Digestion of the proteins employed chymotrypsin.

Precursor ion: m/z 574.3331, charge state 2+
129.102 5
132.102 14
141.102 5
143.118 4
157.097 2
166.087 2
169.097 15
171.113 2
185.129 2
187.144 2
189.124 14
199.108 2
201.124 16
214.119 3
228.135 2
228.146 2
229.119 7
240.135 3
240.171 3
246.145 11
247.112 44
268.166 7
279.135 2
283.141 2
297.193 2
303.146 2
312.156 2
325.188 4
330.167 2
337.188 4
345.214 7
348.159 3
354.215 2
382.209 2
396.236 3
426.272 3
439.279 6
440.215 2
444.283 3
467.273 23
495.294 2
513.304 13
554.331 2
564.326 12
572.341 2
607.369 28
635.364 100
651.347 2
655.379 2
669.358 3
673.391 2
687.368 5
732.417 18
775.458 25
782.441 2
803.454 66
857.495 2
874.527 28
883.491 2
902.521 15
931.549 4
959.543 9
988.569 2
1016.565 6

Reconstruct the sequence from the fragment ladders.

Precursor at m/z 574.3331 and 2+, hence neutral mass 1146.652 Da.

y-ion series, C-terminus onward, starting at 19.018 (water plus a proton):
y1 132.102: +113.084 = L/I
y2 189.124: +57.022 = G
y3 246.145: +57.021 = G
y4 345.214: +99.069 = V
y6 513.304: +168.090 = possibly A + P
Subtract the last y ion from the whole peptide (MH+): 634.35 = a gap that this step does not resolve

For the b series, read from the N-terminus and start from a proton (1.007):
b2 228.146: +227.139 = possibly A + R, or L/I + N, or Q + V
b4 396.236: +168.090 = possibly A + P
b5 467.273: +71.037 = A
b6 564.326: +97.053 = P
b7 635.364: +71.038 = A
b8 732.417: +97.053 = P
b9 803.454: +71.037 = A
b10 902.521: +99.067 = V
b11 959.543: +57.022 = G
b12 1016.565: +57.022 = G
Subtract the last b ion from the whole peptide (MH+, less water): 113.08 = L/I

What the steps support is (227.139 Da)(168.090 Da)APAPAVGGL; they leave the rest open. L stands for leucine or isoleucine, which have the same mass.

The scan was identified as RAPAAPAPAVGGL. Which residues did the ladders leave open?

- RA: calculated 227.138, observed 227.139
- PA: calculated 168.090, observed 168.090
The whole peptide comes to 1146.651 Da, against 1146.652 measured.

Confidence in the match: 99%
Ions assigned:
| m/z | ion |
|---|---|
| 635.364 | b7 |
| 803.454 | b9 |
| 607.369 | a7 |
| 874.527 | a10 |
| 775.458 | a9 |
| 467.273 | b5 |
| 732.417 | b8 |
| 902.521 | b10 |
| 169.097 | int. AP |
| 132.102 | y1 |
| 189.124 | y2 |
| 513.304 | y6 |
| 564.326 | b6 |
| 246.145 | y3 |
| 959.543 | b11 |
| 268.166 | int. PAV |
| 345.214 | y4 |
| 439.279 | a5 |
| 1016.565 | b12 |
| 129.102 | int. VG-CO |
| 141.102 | int. AP-CO |
| 325.188 | int. PAVG |
| 931.549 | a11 |
| 337.188 | int. PAAP |
| 214.119 | int. VGG |
| 396.236 | b4 |
| 240.135 | int. APA |
| 228.135 | y3-H2O |
| 157.097 | int. VG |
| 988.569 | a12 |
| 171.113 | y2-H2O |
| 228.146 | b2 |
| 382.209 | int. PAVGG |